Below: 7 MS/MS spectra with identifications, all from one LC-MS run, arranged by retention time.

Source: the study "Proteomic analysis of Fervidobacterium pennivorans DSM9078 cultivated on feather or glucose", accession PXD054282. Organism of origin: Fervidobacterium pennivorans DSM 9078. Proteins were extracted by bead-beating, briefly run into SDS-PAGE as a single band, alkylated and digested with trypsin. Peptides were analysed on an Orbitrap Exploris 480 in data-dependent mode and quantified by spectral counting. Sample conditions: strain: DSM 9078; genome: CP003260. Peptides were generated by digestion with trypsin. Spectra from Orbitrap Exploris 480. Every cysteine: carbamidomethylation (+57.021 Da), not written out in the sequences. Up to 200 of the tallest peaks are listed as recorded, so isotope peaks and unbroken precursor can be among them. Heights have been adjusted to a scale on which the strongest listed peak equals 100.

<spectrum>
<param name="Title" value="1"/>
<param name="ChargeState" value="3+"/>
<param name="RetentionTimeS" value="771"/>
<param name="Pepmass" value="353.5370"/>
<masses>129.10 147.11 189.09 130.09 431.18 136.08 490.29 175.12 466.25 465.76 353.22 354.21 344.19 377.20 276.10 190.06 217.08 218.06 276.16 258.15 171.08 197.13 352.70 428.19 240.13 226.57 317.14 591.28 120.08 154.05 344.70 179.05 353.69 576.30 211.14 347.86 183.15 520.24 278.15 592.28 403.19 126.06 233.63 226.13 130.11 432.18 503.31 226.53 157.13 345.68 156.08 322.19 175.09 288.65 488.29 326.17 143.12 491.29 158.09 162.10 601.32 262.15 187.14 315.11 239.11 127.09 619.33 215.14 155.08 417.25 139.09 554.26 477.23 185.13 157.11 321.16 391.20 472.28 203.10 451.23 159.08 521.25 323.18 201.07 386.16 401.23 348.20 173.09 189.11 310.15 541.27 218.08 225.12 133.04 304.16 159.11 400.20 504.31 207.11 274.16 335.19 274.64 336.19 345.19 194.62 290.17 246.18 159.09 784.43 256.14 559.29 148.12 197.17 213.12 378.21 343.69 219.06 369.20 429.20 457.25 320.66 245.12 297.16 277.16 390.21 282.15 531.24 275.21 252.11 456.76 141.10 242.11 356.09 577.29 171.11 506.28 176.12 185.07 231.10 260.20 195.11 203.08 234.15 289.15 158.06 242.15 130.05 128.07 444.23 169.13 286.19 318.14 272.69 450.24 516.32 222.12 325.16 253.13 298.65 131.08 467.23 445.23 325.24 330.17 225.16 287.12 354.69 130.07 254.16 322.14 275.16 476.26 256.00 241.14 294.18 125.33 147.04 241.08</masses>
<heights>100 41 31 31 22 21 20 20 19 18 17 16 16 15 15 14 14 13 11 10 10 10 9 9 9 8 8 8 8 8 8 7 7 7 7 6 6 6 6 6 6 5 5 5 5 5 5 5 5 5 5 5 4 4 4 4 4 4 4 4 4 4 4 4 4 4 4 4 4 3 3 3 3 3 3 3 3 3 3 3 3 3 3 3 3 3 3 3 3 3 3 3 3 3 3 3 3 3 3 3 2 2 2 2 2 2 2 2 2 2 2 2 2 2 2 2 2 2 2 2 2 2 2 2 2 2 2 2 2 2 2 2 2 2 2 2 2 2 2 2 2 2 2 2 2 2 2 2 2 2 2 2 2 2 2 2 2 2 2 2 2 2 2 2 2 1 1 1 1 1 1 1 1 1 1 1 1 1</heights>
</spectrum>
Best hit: KEREVIER
ID confidence: 90%
Other possibilities: none close
Formula: C44H79N15O15; Calculated monoisotopic mass: 1057.5880 Da; Observed mass: 1057.589 Da
Peak identities:
ion	m/z
y1-H2O	157.11
y1-NH3	158.09
y1	175.12
y1 isotope	176.12
b2-H2O	240.13
b2-H2O isotope	241.14
b2	258.15
y2	304.16
y5(2+)	323.18
parent-NH3(3+)	347.86
parent-NH3(3+) isotope	348.20
y6(2+)	401.23
y3	417.25
y7-NH3(2+)	457.25
y7(2+)	465.76
y4	516.32
y6-NH3	784.43

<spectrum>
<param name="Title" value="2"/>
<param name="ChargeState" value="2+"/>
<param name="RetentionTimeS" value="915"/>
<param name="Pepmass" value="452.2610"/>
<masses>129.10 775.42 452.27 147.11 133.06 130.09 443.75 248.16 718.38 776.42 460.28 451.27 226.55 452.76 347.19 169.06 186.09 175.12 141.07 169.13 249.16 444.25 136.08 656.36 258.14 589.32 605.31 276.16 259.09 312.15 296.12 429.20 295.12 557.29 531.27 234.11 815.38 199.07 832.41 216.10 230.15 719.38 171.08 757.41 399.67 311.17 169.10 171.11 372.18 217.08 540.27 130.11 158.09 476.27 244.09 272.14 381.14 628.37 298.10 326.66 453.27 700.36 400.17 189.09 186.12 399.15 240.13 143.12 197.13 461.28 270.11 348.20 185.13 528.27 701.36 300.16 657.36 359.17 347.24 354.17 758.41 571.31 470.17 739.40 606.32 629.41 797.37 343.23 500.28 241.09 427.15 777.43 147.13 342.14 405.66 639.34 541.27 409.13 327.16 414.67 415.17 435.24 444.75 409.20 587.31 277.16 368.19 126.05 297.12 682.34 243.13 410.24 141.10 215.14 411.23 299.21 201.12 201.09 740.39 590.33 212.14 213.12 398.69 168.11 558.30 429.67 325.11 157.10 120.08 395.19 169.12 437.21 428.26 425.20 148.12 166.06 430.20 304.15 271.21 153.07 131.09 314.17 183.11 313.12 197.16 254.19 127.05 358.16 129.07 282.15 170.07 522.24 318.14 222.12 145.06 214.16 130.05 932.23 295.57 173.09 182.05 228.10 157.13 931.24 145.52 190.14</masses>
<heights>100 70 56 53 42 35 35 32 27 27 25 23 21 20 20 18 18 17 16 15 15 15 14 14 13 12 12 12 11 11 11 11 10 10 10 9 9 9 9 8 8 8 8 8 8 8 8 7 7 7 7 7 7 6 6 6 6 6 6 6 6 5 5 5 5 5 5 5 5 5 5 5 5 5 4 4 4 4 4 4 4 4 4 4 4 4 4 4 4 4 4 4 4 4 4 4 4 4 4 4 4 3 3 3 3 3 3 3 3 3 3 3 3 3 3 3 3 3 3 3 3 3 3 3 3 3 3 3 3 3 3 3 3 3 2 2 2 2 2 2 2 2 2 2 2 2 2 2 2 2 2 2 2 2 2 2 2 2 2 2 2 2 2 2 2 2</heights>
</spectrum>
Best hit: KGIEEVTK
ID confidence: 99%
Other possibilities: none close
Formula: C39H70N10O14; Calculated monoisotopic mass: 902.5073 Da; Observed mass: 902.507 Da
Peak identities:
ion	m/z
y1-H2O	129.10
y1-NH3	130.09
y1-H2O isotope	130.11
y1-NH3 isotope	131.09
y1	147.11
y1 isotope	148.12
b2-H2O	168.11
b2-NH3	169.10
b2	186.12
y2-H2O	230.15
y2	248.16
a3	271.21
internal GIE-H2O	282.15
b3	299.21
internal GIE	300.16
internal IEE-H2O	354.17
internal EEV	358.16
internal IEE	372.18
b4-H2O	410.24
internal GIEE	429.20
parent-NH3(2+)	443.75
parent-NH3(2+) isotope	444.25
parent-NH3(2+) 2nd isotope	444.75
y4	476.27
b5-NH3	540.27
b5-NH3 isotope	541.27
b5	557.29
b5 isotope	558.30
y5-H2O	587.31
y5	605.31
a6	628.37
b6-NH3	639.34
b6	656.36
b6 isotope	657.36
b7-H2O	739.40
b7	757.41
b7 isotope	758.41
y7	775.42
y7 isotope	776.42
y7 2nd isotope	777.43

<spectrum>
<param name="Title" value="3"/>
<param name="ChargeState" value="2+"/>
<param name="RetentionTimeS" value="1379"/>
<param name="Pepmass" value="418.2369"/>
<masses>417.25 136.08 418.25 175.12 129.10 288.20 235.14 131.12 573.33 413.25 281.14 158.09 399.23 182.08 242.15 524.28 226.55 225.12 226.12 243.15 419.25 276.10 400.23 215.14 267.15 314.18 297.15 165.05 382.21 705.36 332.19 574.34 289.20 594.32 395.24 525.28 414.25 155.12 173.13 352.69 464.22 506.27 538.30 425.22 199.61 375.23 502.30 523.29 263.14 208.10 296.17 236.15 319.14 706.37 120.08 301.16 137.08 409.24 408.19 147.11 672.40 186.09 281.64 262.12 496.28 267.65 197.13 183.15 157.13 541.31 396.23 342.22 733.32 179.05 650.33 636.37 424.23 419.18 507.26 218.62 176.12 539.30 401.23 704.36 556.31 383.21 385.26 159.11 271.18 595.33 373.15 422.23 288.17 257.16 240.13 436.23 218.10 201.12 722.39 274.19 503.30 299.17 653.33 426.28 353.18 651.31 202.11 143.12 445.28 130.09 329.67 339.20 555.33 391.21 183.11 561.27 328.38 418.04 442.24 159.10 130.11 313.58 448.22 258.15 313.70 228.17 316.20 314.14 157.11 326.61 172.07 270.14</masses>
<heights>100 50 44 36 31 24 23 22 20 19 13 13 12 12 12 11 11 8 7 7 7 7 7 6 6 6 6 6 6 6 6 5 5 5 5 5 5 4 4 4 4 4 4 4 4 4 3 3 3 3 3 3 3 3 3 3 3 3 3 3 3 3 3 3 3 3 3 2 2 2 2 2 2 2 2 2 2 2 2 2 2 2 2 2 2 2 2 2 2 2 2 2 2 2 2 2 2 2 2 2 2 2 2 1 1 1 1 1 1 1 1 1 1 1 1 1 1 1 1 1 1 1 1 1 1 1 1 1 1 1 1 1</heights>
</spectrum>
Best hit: YVAGIGQK
ID confidence: 99%
Other possibilities: none close
Formula: C38H62N10O11; Calculated monoisotopic mass: 834.4600 Da; Observed mass: 834.459 Da
Peak identities:
ion	m/z
y1-H2O	129.10
y1-NH3	130.09
y1-H2O isotope	130.11
imm Y	136.08
imm Y isotope	137.08
y1	147.11
a2	235.14
a2 isotope	236.15
internal AGI	242.15
y2-H2O	257.16
y2-NH3	258.15
b2	263.14
internal IGQ	299.17
y3-H2O	314.18
y3	332.19
y4	445.28
y5	502.30
y5 isotope	503.30
y6-NH3	556.31
y6	573.33
y6 isotope	574.34
y7	672.40

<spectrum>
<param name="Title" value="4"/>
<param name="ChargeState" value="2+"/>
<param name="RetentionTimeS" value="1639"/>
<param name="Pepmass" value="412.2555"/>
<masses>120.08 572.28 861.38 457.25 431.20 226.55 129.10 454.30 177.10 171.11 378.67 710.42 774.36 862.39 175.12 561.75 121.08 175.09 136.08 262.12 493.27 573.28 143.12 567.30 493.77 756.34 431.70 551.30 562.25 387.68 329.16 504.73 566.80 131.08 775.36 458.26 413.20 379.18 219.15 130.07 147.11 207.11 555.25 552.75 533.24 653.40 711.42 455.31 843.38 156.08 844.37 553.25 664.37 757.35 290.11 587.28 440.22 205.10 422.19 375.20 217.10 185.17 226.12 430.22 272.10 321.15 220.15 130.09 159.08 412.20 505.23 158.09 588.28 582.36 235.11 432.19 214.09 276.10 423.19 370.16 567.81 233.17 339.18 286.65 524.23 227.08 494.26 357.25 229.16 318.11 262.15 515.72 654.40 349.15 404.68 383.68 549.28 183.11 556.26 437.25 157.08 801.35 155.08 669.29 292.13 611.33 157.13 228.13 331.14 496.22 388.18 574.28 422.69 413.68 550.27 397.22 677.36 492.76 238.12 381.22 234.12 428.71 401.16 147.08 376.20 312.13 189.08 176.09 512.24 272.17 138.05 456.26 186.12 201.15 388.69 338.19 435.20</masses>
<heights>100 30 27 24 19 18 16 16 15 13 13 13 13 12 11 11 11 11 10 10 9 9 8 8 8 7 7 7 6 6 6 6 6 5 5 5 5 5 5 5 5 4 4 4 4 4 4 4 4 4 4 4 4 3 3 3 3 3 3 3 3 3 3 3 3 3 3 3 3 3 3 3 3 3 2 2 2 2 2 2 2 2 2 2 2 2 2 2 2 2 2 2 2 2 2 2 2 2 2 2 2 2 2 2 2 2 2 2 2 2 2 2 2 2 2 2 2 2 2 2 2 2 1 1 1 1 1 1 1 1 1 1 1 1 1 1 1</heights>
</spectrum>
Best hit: IGAGAPPIK
ID confidence: 90%
Other possibilities: none close
Formula: C38H66N10O10; Calculated monoisotopic mass: 822.4963 Da; Observed mass: 822.496 Da
Peak identities:
ion	m/z
y1-H2O	129.10
y1-NH3	130.09
a2	143.12
y1	147.11
b2	171.11
y3	357.25
y4	454.30
y4 isotope	455.31
y6	582.36
y7	653.40
y7 isotope	654.40
y8	710.42
y8 isotope	711.42

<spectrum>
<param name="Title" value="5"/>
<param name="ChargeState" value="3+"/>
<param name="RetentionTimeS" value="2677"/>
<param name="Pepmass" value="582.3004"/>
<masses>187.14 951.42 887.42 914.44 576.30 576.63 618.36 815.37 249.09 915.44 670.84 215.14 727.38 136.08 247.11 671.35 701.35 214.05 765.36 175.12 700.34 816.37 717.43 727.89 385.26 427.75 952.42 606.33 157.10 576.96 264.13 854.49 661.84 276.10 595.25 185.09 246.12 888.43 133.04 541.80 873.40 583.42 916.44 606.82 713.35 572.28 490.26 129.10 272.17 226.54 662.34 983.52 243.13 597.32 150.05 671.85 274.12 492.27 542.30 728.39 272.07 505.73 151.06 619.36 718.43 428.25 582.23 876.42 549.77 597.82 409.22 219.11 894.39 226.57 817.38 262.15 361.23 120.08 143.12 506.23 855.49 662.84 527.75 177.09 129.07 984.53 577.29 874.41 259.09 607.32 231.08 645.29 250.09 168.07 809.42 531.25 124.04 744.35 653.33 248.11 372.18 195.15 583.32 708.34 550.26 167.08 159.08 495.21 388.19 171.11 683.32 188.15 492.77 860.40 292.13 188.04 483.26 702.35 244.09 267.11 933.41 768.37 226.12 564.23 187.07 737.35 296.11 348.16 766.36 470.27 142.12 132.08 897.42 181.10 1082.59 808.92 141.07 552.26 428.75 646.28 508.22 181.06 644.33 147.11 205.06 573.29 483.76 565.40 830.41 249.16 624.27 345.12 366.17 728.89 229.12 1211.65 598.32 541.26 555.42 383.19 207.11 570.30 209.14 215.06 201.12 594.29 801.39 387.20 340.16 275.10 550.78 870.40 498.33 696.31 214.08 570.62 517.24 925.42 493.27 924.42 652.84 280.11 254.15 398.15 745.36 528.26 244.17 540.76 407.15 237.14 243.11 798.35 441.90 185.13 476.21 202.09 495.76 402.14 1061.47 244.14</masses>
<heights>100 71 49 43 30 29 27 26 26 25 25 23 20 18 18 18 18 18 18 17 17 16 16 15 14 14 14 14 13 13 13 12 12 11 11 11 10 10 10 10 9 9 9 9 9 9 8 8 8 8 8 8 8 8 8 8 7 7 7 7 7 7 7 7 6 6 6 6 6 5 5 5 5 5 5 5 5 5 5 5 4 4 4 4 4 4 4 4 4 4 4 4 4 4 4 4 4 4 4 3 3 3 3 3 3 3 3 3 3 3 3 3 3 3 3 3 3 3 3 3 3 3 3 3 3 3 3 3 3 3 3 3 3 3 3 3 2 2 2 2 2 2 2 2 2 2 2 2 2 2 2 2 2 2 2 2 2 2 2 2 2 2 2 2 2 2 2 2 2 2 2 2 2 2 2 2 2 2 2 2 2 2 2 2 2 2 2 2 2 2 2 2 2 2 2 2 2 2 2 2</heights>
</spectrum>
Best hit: QYLEEVEHVKESVR
ID confidence: 99%
Other possibilities: none close
Formula: C76H121N21O26; Calculated monoisotopic mass: 1743.8792 Da; Observed mass: 1743.879 Da
Peak identities:
ion	m/z
imm Y	136.08
y1	175.12
a2	264.13
b2-H2O	274.12
b2-NH3	275.10
b2	292.13
internal LEE	372.18
b3-H2O	387.20
b3-NH3	388.19
y7(2+)	427.75
y7(2+) isotope	428.25
y7(2+) 2nd isotope	428.75
y8-H2O(2+)	483.26
y8-H2O(2+) isotope	483.76
y4	490.26
y8(2+)	492.27
y8(2+) isotope	492.77
b8-H2O(2+)	505.73
b8-H2O(2+) isotope	506.23
y9(2+)	541.80
y9(2+) isotope	542.30
parent-H2O(3+)	576.30
parent-H2O(3+) isotope	576.63
parent-H2O(3+) 2nd isotope	576.96
parent-H2O(3+) 3rd isotope	577.29
y10-H2O(2+)	597.32
y10-H2O(2+) isotope	597.82
y10-H2O(2+) 2nd isotope	598.32
y10(2+)	606.33
y10(2+) isotope	606.82
y10(2+) 2nd isotope	607.32
y5	618.36
y5 isotope	619.36
b5-H2O	645.29
y11-H2O(2+)	661.84
y11-H2O(2+) isotope	662.34
y11-H2O(2+) 2nd isotope	662.84
y11(2+)	670.84
y11(2+) isotope	671.35
y11(2+) 2nd isotope	671.85
y6	717.43
y6 isotope	718.43
y12(2+)	727.38
y12(2+) isotope	727.89
y12(2+) 2nd isotope	728.39
y12(2+) 3rd isotope	728.89
b6-H2O	744.35
b6-H2O isotope	745.36
y13(2+)	808.92
y13(2+) isotope	809.42
y7	854.49
y7 isotope	855.49
b7-H2O	873.40
b7-H2O isotope	874.41
y8	983.52
y8 isotope	984.53
y9	1082.59
y10	1211.65
Probable co-eluting peptide: TM[+15.9949]VDQYFSR [z=2] - b2 249.09, y2 262.15, b3 348.16, y3 409.22, y4 572.28, y5 700.34, y6 815.37, y7 914.44, y8 1061.47

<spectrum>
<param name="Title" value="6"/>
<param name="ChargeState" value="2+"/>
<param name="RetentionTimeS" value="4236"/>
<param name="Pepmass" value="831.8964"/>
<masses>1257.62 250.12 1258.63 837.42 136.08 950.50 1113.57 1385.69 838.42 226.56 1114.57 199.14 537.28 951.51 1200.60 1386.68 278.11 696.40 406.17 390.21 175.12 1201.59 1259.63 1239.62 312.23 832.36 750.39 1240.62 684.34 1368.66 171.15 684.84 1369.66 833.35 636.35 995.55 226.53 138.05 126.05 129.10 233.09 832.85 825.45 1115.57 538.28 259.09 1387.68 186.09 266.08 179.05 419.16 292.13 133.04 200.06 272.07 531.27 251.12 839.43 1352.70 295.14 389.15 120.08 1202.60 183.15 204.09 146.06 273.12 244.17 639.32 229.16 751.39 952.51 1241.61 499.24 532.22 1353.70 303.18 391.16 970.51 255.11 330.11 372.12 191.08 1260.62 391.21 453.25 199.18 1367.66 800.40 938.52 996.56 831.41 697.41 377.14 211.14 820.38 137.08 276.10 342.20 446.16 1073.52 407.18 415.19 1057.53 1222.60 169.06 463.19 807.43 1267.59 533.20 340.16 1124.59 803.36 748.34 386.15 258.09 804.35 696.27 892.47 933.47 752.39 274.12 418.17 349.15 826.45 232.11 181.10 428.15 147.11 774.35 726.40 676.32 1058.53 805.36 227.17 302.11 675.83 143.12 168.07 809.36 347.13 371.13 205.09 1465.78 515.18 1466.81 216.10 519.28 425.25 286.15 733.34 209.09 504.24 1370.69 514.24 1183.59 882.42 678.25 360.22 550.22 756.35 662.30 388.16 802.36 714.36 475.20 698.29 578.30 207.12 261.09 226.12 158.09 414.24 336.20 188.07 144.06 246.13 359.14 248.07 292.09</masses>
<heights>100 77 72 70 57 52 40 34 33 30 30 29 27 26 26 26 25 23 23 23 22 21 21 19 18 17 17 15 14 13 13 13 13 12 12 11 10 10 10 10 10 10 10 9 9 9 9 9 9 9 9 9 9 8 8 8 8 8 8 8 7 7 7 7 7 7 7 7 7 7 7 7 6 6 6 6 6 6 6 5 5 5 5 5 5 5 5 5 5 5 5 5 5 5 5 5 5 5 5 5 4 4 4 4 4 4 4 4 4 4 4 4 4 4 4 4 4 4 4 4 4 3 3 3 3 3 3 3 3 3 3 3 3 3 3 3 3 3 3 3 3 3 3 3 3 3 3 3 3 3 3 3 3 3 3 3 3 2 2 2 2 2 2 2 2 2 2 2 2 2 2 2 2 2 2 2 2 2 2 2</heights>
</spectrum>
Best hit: NYQGSYLSNVFSQR
ID confidence: 99%
Other possibilities: none close
Formula: C73H107N21O24; Calculated monoisotopic mass: 1661.7798 Da; Observed mass: 1661.778 Da
Peak identities:
ion	m/z
imm F	120.08
imm Y	136.08
imm Y isotope	137.08
y1-NH3	158.09
y1	175.12
internal QG	186.09
internal SQ	216.10
a2	250.12
a2 isotope	251.12
internal QGS-H2O	255.11
b2-NH3	261.09
internal QGS	273.12
b2	278.11
y2-NH3	286.15
internal YQ	292.13
y2	303.18
internal YQG	349.15
b3-H2O	388.16
b3-NH3	389.15
y3	390.21
y3 isotope	391.21
b3	406.17
b3 isotope	407.18
b4-NH3	446.16
b4	463.19
b5-NH3	533.20
y4	537.28
y4 isotope	538.28
b5	550.22
y5	636.35
y12-H2O(2+)	684.34
y12-H2O(2+) isotope	684.84
b6-NH3	696.27
y6	750.39
y6 isotope	751.39
y7	837.42
y7 isotope	838.42
y7 2nd isotope	839.43
y8-NH3	933.47
y8	950.50
y8 isotope	951.51
y8 2nd isotope	952.51
y9	1113.57
y9 isotope	1114.57
y9 2nd isotope	1115.57
y10	1200.60
y10 isotope	1201.59
y10 2nd isotope	1202.60
y11-H2O	1239.62
y11-H2O isotope	1240.62
y11	1257.62
y11 isotope	1258.63
y11 2nd isotope	1259.63
y12-H2O	1367.66
y12-NH3	1368.66
y12-NH3 isotope	1369.66
y12	1385.69
y12 isotope	1386.68
y12 2nd isotope	1387.68

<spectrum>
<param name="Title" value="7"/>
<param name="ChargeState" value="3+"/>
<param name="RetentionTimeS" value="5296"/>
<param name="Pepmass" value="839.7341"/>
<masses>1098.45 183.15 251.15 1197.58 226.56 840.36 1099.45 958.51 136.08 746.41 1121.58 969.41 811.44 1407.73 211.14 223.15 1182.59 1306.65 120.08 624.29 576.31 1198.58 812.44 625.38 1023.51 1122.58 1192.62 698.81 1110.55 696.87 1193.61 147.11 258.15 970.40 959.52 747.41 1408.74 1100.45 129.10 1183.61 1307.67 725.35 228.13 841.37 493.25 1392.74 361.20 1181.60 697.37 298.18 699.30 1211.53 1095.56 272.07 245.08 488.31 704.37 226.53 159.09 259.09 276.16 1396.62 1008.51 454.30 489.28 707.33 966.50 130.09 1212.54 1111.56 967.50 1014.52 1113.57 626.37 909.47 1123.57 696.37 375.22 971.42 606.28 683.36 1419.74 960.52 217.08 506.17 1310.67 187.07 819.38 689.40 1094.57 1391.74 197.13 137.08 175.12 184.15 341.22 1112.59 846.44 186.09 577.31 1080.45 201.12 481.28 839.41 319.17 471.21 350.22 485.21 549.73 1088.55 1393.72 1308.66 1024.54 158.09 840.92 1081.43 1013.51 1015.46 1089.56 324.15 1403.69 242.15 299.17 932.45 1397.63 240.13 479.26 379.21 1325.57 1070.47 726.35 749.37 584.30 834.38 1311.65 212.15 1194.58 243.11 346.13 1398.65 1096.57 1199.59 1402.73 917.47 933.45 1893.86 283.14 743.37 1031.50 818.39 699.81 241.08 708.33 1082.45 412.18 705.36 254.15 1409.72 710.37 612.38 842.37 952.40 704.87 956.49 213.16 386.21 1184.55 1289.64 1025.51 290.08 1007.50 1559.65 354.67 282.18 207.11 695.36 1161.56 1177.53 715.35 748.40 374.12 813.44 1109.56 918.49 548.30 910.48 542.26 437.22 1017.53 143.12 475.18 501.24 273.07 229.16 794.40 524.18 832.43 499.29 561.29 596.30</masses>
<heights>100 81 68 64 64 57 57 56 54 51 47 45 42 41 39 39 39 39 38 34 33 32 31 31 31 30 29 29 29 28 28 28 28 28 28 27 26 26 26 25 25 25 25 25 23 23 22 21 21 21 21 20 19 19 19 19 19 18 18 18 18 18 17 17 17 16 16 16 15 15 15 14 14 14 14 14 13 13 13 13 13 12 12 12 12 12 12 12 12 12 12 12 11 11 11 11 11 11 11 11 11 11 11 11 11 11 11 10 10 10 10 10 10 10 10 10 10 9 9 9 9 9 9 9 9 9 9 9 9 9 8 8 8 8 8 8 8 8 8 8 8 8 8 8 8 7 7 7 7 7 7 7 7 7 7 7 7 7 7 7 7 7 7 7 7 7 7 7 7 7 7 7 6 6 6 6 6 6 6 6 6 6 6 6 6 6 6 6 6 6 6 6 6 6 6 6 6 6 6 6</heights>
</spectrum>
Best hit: HLQNMTDEELNAYFWHLVEK
ID confidence: 99%
Other possibilities: none close
Formula: C114H165N29O34S; Calculated monoisotopic mass: 2516.1794 Da; Observed mass: 2516.180 Da
Peak identities:
ion	m/z
imm F	120.08
y1-H2O	129.10
y1-NH3	130.09
imm Y	136.08
imm Y isotope	137.08
y1	147.11
internal NA-CO	158.09
imm W	159.09
internal NA	186.09
internal LV	213.16
internal TD	217.08
a2	223.15
internal LN	228.13
internal EE-H2O	241.08
internal LQ	242.15
internal QN	243.11
internal DE	245.08
b2	251.15
y2-H2O	258.15
internal EE	259.09
y2	276.16
internal LNA	299.17
internal WH	324.15
internal HLV	350.22
b3-H2O	361.20
internal DEE	374.12
y3	375.22
b3	379.21
internal FWH	471.21
internal HLVE	479.26
b8(2+)	485.21
y4	488.31
b4	493.25
b9(2+)	549.73
y8(2+)	561.29
a5	596.30
b10(2+)	606.28
b5	624.29
b12(2+)	698.81
b6-H2O	707.33
y11(2+)	710.37
b6	725.35
b6 isotope	726.35
y6	811.44
y6 isotope	812.44
y6 2nd isotope	813.44
y7	958.51
y7 isotope	959.52
y7 2nd isotope	960.52
b8	969.41
b8 isotope	970.40
b9-H2O	1080.45
b9-NH3	1081.43
b9	1098.45
b9 isotope	1099.45
b9 2nd isotope	1100.45
y8	1121.58
y8 isotope	1122.58
b19-NH3(2+)	1177.53
y9	1192.62
b10	1211.53
b10 isotope	1212.54
y10-NH3	1289.64
y10	1306.65
y10 isotope	1307.67
y10 2nd isotope	1308.66
b11	1325.57
b12	1396.62
b12 isotope	1397.63
y11-NH3	1402.73
y11	1419.74